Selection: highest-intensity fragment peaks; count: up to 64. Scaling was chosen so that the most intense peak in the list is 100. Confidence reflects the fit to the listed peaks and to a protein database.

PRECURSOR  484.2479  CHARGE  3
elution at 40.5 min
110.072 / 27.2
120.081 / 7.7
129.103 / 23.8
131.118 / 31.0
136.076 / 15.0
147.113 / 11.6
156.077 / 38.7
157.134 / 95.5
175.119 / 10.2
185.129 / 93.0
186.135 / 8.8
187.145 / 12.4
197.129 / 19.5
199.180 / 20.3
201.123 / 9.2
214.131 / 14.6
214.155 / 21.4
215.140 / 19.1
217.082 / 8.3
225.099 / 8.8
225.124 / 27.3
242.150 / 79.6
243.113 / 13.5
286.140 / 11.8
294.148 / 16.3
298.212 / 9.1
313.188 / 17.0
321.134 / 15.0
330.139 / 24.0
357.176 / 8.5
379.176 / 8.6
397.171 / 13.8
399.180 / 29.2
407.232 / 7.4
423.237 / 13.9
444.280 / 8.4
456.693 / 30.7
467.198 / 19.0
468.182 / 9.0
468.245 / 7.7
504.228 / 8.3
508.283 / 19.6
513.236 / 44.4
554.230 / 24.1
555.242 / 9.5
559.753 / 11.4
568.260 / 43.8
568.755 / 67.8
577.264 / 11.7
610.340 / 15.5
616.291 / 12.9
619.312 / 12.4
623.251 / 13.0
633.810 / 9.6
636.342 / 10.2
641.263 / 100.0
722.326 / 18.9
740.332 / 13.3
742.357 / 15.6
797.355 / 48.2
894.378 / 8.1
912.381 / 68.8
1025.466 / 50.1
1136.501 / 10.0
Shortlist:
- LALQLDGVSSHSSH (99%)
Modified residues: none | Calculated mass: 1449.7212 Da | Mass error: +0.5 ppm | Cleavages seen: 12 of 13 | Observed mass: 1449.722 Da | Order not shown by the fragments: L1-A2
Annotation:
ion	m/z
H immonium	110.07
y1	156.08
a2	157.13
b2	185.13
internal LQ-28	214.16
y2-18	225.10
internal LQ	242.15
y2	243.11
internal LDG	286.14
b3	298.21
internal ALQ	313.19
y6^2+	321.13
y3	330.14
internal QLD	357.18
y8^2+	399.18
y9^2+	456.69
y4	467.20
y10-18^2+	504.23
y10^2+	513.24
y5	554.23
y11-18^2+	568.26
y11-17^2+	568.76
y11^2+	577.26
y6-18	623.25
y12^2+	633.81
y6	641.26
y7-18	722.33
y7	740.33
y8	797.36
y9-18	894.38
y9	912.38
y10	1025.47
y11-17	1136.50

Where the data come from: Species: Homo sapiens. Fragmentation: HCD.